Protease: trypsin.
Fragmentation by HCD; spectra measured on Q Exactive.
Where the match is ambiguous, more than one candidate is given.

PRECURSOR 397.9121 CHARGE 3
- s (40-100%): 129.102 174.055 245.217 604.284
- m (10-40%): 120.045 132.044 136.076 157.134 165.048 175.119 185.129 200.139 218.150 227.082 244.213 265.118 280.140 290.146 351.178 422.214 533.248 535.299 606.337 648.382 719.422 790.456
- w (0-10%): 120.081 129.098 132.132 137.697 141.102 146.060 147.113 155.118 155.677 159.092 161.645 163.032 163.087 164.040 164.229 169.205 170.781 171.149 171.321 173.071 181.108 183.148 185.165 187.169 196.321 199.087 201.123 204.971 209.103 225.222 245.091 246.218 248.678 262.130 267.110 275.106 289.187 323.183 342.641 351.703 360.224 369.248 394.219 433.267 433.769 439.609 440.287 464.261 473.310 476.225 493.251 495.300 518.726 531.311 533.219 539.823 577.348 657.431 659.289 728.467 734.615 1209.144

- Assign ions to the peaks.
  157.13 = a2; 185.13 = b2; 200.14 = y2-H2O; 201.12 = y2-NH3; 218.15 = y2; 289.19 = y3; 360.22 = y4; 433.27 = y9++; 464.26 = b5; 473.31 = y5; 531.31 = y12-NH3++; 535.30 = b6; 539.82 = y12++; 606.34 = b7; 657.43 = y7; 719.42 = b8; 728.47 = y8

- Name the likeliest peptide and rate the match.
  LAAAHAALLAAKA 99%

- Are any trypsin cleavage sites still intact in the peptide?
  1; cleavage was missed after K12.

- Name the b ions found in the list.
  b2, b5, b6, b7 and b8.

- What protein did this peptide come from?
  Pyruvate, phosphate dikinase (THSYN_04510, A0A2K8U4G1), residues 913 to 925.